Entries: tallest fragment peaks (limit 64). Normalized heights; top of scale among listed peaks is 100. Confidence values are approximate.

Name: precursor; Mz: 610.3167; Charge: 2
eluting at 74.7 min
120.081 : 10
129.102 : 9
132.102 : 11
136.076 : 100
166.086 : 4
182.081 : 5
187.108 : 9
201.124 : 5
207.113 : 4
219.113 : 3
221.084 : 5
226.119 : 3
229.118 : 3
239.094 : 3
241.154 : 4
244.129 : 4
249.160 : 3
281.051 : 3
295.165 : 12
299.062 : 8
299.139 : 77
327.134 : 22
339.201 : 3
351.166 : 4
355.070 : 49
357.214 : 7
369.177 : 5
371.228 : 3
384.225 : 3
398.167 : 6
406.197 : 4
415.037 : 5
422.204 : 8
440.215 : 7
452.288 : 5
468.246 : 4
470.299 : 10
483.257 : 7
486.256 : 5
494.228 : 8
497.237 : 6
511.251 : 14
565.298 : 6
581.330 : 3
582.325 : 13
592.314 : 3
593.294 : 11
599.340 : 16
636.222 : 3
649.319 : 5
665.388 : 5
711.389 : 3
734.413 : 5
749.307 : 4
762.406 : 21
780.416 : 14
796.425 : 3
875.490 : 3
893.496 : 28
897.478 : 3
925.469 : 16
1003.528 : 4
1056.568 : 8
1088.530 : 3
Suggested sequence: YYIDKLEYL 99%
Error: +1.3 ppm | Intensity explained: 58% | Cleavages seen: 7 of 8 | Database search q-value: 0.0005 | Organism: Homo sapiens | Residues whose order the peaks leave open: K5-L6
Explained peaks:
y(1) +L	132.102
y(2) +Y	295.165
y(5) +KLE	665.388
y(6) +D	780.416
y(7) +I	893.496
y(8) +Y	1056.568
b(2) +YY	327.134
b(3) +I	440.215
b(6) +DKL	796.425
b(7) +E	925.469
b(8) +Y	1088.530
y(3)-H2O	406.197
y(6)-H2O	762.406
y(7)-H2O	875.490
b(3)-H2O	422.204
a(2)	299.139
int. ID-CO	201.124
int. ID	229.118
int. DK	244.129
int. IDK	357.214
int. KLE	371.228
int. IDKL	470.299
int. DKLE	486.256
imm(Y)	136.076

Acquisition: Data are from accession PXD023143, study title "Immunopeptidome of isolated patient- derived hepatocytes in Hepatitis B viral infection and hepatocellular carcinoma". The origin of the sample is Homo sapiens. The sample: extract: HLA-I bound peptides (immunoprecipitation). Undigested sample; no protease applied. MS instrument: Orbitrap Fusion Lumos | fragmentation: HCD.